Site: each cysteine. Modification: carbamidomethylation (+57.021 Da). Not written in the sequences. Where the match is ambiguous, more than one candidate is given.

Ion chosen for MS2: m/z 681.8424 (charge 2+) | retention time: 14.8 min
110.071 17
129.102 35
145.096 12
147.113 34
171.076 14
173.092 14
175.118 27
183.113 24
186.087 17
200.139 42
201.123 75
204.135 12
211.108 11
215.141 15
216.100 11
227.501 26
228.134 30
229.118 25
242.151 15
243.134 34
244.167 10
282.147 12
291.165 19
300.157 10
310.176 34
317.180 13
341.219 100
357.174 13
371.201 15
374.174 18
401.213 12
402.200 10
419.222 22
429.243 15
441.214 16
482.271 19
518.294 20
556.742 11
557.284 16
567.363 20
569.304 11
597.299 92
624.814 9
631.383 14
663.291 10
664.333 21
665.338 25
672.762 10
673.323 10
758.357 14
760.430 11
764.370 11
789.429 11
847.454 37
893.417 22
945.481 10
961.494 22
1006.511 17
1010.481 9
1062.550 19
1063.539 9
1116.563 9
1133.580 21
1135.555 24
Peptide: NLEIEKDAESSK 0.99
Modifications: none
Calculated mass: 1361.6674 Da
Error: +2.1 ppm
Matched intensity: 21%
Bond coverage: 6 of 11
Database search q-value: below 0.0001
Protein match: CAP-Gly domain containing linker protein 1 (CLIP1, A0A3Q1MMB2)
Protein's organism: Bos taurus
Fragment annotation:
110.071 17 ?
129.102 35 y1-H2O
145.096 12 ?
147.113 34 y1
171.076 14 ?
173.092 14 ?
175.118 27 ?
183.113 24 ?
186.087 17 ?
200.139 42 a2
201.123 75 ?
204.135 12 ?
211.108 11 b2-NH3
215.141 15 ?
216.100 11 ?
227.501 26 ?
228.134 30 b2
229.118 25 ?
242.151 15 ?
243.134 34 ?
244.167 10 ?
282.147 12 ?
291.165 19 ?
300.157 10 ?
310.176 34 ?
317.180 13 ?
341.219 100 ?
357.174 13 b3
371.201 15 ?
374.174 18 y7-NH3²⁺
401.213 12 ?
402.200 10 ?
419.222 22 ?
429.243 15 ?
441.214 16 ?
482.271 19 ?
518.294 20 ?
556.742 11 ?
557.284 16 ?
567.363 20 ?
569.304 11 ?
597.299 92 ?
624.814 9 y11²⁺
631.383 14 ?
663.291 10 ?
664.333 21 ?
665.338 25 ?
672.762 10 ?
673.323 10 parent-NH3²⁺
758.357 14 ?
760.430 11 ?
764.370 11 y7
789.429 11 ?
847.454 37 ?
893.417 22 y8
945.481 10 ?
961.494 22 ?
1006.511 17 y9
1010.481 9 ?
1062.550 19 ?
1063.539 9 ?
1116.563 9 ?
1133.580 21 ?
1135.555 24 y10
Further peaks fit a co-eluting peptide: EVATNSELVQSGK (2+), giving y2 at 204.135 | b2 at 229.118 | y3 at 291.165 | b3 at 300.157 | y4 at 419.222 | y5 at 518.294 | y8 at 847.454 | y9 at 961.494 | y11 at 1133.580

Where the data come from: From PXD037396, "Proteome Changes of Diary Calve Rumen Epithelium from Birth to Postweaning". In terms of species, the sample is from Bos taurus. The sample: strain: Holstein; material: rumen epithelium. Enzymatic digestion was performed using trypsin. Fragmentation by HCD; spectra measured on Q Exactive HF.